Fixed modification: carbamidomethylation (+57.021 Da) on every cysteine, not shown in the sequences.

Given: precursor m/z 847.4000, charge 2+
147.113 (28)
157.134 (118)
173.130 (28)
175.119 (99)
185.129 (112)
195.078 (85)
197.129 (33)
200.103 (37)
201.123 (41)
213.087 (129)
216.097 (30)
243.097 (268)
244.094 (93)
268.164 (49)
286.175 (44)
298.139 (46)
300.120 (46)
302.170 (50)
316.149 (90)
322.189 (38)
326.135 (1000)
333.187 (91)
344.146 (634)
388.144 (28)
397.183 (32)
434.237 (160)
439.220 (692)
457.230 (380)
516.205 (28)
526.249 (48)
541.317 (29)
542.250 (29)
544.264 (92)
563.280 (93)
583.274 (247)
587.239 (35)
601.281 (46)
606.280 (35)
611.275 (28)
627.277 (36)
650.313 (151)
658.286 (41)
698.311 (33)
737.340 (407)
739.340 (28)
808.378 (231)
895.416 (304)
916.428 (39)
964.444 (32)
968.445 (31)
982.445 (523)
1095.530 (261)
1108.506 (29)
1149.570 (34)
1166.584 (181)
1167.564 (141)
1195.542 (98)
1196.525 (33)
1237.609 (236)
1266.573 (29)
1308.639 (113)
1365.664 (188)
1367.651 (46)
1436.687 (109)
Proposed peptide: [Acetyl]-SGAAGAAALSSASSETGTR
Reliability: 99%
Also possible: none found
Modified residues: acetylation on the N-terminus | Molecular formula: C66H112N22O30 | Monoisotopic mass: 1692.7915 Da | Precursor error: -3.6 ppm | Matched intensity: 36% | Observed mass: 1692.785 Da
Peak annotations: y1 175.119, int(GAA) 200.103, y3 333.187, y4 434.237, y5 563.280, y6 650.313, y7 737.340, y8 808.378, y9 895.416, y10-H2O 964.444, y10 982.445, y11 1095.530, y13 1237.609, y14 1308.639, y15 1365.664, y16 1436.687

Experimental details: The biological material was derived from Homo sapiens. Recorded for this sample: material: erythroid cells differentiated from umbilical cord blood; fraction: SCX fraction 2; method: label-free, Q Exactive. Peptide fragmentation: HCD.